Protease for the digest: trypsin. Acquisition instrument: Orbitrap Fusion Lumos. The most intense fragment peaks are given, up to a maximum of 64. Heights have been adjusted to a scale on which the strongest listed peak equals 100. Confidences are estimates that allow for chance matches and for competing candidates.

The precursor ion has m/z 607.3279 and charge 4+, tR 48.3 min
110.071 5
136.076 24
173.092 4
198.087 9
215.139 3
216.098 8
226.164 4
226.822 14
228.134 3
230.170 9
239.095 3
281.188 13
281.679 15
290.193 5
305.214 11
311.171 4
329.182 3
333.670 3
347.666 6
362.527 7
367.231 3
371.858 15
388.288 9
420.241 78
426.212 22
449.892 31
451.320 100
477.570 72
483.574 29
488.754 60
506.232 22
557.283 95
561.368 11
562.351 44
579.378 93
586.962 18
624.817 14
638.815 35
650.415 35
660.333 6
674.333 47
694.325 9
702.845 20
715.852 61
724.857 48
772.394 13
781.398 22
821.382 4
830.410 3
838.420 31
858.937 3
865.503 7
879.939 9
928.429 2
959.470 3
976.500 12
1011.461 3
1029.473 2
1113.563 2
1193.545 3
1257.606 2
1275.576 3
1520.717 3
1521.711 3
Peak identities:
- 110.071: H immonium
- 136.076: Y immonium
- 173.092: internal AT
- 198.087: internal NT-H2O
- 215.139: internal TL
- 216.098: internal NT
- 226.164: y1++
- 228.134: internal LN
- 281.679: y2-NH3++
- 290.193: y2++
- 305.214: cleaved tag
- 311.171: internal TLN-H2O
- 329.182: internal TLN
- 367.231: y4-H2O++
- 371.858: b7+++
- 420.241: b1
- 426.212: b8+++
- 449.892: b9+++
- 451.320: y1
- 483.574: b10+++
- 488.754: b6++
- 557.283: b7++
- 561.368: y2-H2O
- 562.351: y2-NH3
- 579.378: y2
- 638.815: b8++
- 650.415: y3
- 674.333: b9++
- 715.852: b10-H2O++
- 724.857: b10++
- 772.394: b11-H2O++
- 781.398: b11++
- 838.420: b12++
- 865.503: y5
- 879.939: b13-H2O++
- 959.470: b6-NH3
- 976.500: b6
- 1113.563: b7
Sequence: [+304.2071]-DLRDGDHYATLNTAQK[+304.2071], 0.99
Monoisotopic mass: 2425.2847 Da; Error: -0.9 ppm; Bond coverage: 11 of 15; Measured neutral mass: 2425.282 Da; Stretches of unproven order: L2-D6